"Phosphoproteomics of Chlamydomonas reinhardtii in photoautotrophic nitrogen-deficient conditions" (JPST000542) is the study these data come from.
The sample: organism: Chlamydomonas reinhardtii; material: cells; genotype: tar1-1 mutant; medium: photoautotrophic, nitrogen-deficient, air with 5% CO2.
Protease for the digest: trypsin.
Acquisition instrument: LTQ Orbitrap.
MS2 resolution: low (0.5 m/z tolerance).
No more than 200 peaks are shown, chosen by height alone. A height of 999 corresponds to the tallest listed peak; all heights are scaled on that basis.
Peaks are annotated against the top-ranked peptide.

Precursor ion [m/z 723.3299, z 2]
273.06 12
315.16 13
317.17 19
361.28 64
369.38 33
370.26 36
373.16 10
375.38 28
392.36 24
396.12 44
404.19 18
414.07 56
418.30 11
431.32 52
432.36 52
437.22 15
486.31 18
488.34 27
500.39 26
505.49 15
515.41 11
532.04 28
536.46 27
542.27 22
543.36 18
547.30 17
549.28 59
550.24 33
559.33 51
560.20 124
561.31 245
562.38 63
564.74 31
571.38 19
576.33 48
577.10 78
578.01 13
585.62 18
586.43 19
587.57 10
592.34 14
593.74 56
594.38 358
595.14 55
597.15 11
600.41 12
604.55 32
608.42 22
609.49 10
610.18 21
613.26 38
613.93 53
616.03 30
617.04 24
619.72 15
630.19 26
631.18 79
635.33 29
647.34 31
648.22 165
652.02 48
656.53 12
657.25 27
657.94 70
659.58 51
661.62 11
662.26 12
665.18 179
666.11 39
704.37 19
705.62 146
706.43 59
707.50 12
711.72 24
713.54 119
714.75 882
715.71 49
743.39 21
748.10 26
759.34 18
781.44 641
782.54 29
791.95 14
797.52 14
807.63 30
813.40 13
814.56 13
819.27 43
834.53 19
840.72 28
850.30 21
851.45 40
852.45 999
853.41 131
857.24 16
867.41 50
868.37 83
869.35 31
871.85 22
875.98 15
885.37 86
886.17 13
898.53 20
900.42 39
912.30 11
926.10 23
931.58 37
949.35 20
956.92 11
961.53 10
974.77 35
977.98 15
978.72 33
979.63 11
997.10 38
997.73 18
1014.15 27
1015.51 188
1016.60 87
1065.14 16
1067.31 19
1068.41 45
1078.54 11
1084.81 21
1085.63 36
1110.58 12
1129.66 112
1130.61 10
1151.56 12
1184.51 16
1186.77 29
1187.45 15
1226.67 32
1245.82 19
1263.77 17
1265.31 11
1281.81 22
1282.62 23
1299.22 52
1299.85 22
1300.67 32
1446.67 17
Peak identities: 361.28 [y3], 432.36 [y4], 561.31 [y5], 781.44 [y7], 852.45 [y8], 1015.51 [y9], 1129.66 [y10], 594.38 [b5], 665.18 [b6], 885.37 [b8], 1226.67 [y11-NH3], 414.07 [b4-NH3], 647.34 [b6-H2O], 648.22 [b6-NH3], 867.41 [b8-H2O], 868.37 [b8-NH3], 1068.41 [b10-NH3], 1282.62 [b12-NH3], 714.75 [p-H2O^2], 562.38 [y5+i], 666.11 [b6+i], 782.54 [y7+i], 853.41 [y8+i], 869.35 [b8-NH3+i], 1016.60 [y9+i], 1130.61 [y10+i]
Leading candidate: DSNNYAGYEATLK (0.99)
Modifications: none; Calculated mass: 1444.6470 Da; Bond coverage: 7 of 12; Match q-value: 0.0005; Observed mass: 1444.645 Da; Stretches of unproven order: D1-N3, G7-Y8, T11-K13